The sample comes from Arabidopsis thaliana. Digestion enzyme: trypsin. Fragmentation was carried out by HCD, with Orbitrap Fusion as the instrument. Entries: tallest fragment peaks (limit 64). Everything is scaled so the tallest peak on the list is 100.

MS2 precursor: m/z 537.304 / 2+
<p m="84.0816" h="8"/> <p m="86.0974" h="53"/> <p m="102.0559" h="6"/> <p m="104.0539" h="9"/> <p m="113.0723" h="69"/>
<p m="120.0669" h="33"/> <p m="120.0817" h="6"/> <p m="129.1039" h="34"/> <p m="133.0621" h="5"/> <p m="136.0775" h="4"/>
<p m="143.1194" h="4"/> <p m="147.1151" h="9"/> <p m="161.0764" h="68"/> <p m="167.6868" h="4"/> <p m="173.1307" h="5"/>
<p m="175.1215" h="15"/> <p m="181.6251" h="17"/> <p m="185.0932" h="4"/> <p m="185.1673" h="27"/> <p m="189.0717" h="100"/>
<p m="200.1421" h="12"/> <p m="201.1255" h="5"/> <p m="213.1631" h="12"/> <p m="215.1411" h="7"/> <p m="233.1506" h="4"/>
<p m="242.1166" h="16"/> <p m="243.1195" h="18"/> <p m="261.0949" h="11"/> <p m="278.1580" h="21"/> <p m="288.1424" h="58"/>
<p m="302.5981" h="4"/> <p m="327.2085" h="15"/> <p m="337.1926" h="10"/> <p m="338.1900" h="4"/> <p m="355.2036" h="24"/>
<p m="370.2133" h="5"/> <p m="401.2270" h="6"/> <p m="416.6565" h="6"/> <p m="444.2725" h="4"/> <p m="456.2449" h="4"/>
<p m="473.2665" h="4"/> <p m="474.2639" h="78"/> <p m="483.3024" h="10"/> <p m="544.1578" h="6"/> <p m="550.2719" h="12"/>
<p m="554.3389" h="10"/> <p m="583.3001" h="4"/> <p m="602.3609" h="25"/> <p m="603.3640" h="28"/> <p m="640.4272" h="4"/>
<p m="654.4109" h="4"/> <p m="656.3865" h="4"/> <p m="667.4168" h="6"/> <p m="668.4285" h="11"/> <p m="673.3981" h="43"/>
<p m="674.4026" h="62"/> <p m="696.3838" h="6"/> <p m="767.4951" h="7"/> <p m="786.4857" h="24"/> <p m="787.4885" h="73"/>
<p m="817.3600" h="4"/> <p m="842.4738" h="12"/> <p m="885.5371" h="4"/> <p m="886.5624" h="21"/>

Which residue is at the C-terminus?
Threonine [T].

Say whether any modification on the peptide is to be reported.
No modification to report.

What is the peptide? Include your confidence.
1. GMVLAKPGSIT (99%)

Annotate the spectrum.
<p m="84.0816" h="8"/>[imm K-17] <p m="86.0974" h="53"/>[imm L/I] <p m="102.0559" h="6"/>[y1-18] <p m="104.0539" h="9"/>[imm M] <p m="113.0723" h="69"/>[?]
<p m="120.0669" h="33"/>[y1] <p m="120.0817" h="6"/>[?] <p m="129.1039" h="34"/>[?] <p m="133.0621" h="5"/>[?] <p m="136.0775" h="4"/>[?]
<p m="143.1194" h="4"/>[?] <p m="147.1151" h="9"/>[?] <p m="161.0764" h="68"/>[a2] <p m="167.6868" h="4"/>[?] <p m="173.1307" h="5"/>[int(SI-28)]
<p m="175.1215" h="15"/>[?] <p m="181.6251" h="17"/>[?] <p m="185.0932" h="4"/>[?] <p m="185.1673" h="27"/>[int(VL-28)] <p m="189.0717" h="100"/>[b2]
<p m="200.1421" h="12"/>[int(AK)] <p m="201.1255" h="5"/>[int(SI)] <p m="213.1631" h="12"/>[int(VL)] <p m="215.1411" h="7"/>[y2-18] <p m="233.1506" h="4"/>[y2]
<p m="242.1166" h="16"/>[int(PGS)] <p m="243.1195" h="18"/>[?] <p m="261.0949" h="11"/>[?] <p m="278.1580" h="21"/>[?] <p m="288.1424" h="58"/>[b3]
<p m="302.5981" h="4"/>[?] <p m="327.2085" h="15"/>[?] <p m="337.1926" h="10"/>[?] <p m="338.1900" h="4"/>[?] <p m="355.2036" h="24"/>[int(PGSI)]
<p m="370.2133" h="5"/>[int(KPGS)] <p m="401.2270" h="6"/>[b4] <p m="416.6565" h="6"/>[?] <p m="444.2725" h="4"/>[?] <p m="456.2449" h="4"/>[y5-18]
<p m="473.2665" h="4"/>[?] <p m="474.2639" h="78"/>[y5] <p m="483.3024" h="10"/>[?] <p m="544.1578" h="6"/>[?] <p m="550.2719" h="12"/>[?]
<p m="554.3389" h="10"/>[?] <p m="583.3001" h="4"/>[?] <p m="602.3609" h="25"/>[y6] <p m="603.3640" h="28"/>[?] <p m="640.4272" h="4"/>[?]
<p m="654.4109" h="4"/>[?] <p m="656.3865" h="4"/>[?] <p m="667.4168" h="6"/>[?] <p m="668.4285" h="11"/>[?] <p m="673.3981" h="43"/>[y7]
<p m="674.4026" h="62"/>[?] <p m="696.3838" h="6"/>[?] <p m="767.4951" h="7"/>[?] <p m="786.4857" h="24"/>[y8] <p m="787.4885" h="73"/>[?]
<p m="817.3600" h="4"/>[?] <p m="842.4738" h="12"/>[?] <p m="885.5371" h="4"/>[y9] <p m="886.5624" h="21"/>[?]

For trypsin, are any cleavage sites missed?
None present.

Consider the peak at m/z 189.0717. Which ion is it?
m/z 189.0717 = b2; the first 2 residues (GM), charge 1+.